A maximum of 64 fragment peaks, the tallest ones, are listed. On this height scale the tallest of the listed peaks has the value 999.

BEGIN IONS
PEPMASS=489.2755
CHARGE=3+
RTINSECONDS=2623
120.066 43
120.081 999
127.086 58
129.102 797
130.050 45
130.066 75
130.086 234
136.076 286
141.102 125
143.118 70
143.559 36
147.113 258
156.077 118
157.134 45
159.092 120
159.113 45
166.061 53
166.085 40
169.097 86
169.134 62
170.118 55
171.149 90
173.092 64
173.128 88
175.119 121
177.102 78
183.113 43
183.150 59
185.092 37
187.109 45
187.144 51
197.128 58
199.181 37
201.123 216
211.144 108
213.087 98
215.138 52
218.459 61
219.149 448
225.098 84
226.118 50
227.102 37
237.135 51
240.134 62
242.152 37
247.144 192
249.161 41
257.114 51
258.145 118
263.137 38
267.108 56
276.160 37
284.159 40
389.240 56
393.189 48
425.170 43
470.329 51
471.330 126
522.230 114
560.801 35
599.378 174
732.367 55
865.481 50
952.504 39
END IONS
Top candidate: VFVPASHEPLLEK
ID confidence: very high
Competing matches: none
Modifications: none; Theoretical neutral mass: 1464.7977 Da; Mass error: +4.8 ppm; Intensity explained: 52%; Bonds covered: 8 of 12; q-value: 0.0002; Protein match: Multicopper oxidase abr1 (abr1, Q4WZB4); Stretches of unproven order: V1-F2, P4-A5, H7-E8, P9-L10
Ions assigned: 147.113 (y1); 276.160 (y2); 389.240 (y3); 599.378 (y5); 865.481 (y7); 952.504 (y8); 560.801 (y10^2); 247.144 (b2); 129.102 (y1-H2O); 130.086 (y1-NH3); 258.145 (y2-H2O); 130.066 (y2-NH3^2); 219.149 (a2); 393.189 (internal PASH); 522.230 (internal PASHE); 120.081 (imm(F))

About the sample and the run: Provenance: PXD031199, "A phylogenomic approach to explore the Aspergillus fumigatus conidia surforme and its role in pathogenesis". Experimental condition: material: conidial surface peptides (trypsin shaving); medium: potato dextrose agar. Proteins were cut into peptides with trypsin. Acquired on Q Exactive HF.